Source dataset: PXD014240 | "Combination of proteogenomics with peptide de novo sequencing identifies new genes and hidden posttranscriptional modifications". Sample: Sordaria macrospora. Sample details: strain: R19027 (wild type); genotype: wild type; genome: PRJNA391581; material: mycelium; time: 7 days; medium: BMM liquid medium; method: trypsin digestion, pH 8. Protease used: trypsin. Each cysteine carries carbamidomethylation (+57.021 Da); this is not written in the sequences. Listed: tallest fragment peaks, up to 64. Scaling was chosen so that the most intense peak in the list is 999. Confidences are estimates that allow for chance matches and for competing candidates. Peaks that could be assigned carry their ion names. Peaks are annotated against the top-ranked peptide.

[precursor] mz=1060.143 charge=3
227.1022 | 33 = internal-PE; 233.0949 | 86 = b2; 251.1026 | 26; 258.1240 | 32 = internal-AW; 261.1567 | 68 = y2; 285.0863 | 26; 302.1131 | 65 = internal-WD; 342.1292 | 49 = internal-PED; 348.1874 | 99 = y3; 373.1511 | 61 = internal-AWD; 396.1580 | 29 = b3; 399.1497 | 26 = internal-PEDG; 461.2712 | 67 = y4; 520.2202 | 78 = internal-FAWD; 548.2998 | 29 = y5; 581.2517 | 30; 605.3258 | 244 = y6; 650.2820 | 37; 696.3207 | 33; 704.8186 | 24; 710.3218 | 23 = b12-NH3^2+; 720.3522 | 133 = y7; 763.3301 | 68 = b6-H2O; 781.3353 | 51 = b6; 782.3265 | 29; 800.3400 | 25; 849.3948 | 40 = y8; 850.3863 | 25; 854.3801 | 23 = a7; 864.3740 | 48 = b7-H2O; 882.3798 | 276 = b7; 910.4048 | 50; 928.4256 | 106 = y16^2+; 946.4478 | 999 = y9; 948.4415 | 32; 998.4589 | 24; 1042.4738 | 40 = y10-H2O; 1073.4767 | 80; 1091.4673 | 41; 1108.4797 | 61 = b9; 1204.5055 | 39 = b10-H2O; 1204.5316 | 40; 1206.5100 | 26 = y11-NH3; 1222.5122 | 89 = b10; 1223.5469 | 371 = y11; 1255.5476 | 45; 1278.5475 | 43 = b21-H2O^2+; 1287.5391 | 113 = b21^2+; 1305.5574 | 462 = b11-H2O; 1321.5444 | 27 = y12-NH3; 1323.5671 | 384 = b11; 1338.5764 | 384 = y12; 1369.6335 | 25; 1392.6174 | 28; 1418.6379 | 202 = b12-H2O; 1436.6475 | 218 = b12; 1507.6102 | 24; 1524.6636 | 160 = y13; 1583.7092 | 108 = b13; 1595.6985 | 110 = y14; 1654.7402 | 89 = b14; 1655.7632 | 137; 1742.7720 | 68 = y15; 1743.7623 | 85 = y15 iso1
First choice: TMYFTHTPENTIFAWDYNPEDGSLSNK, 99%
PTMs: none; Cleavages seen: 20 of 26; Protein match: SMP-30/Gluconolactonase/LRE-like region domain-containing protein (SMACR_06488, A0A8S8ZM65); Position in protein: 175-201; Taxon: Sordaria macrospora; Neutral mass: 3177.407 Da; Order not fixed by the main ion series: T1-M2, F4-H6, P8-E9, Y17-N18, N26-K27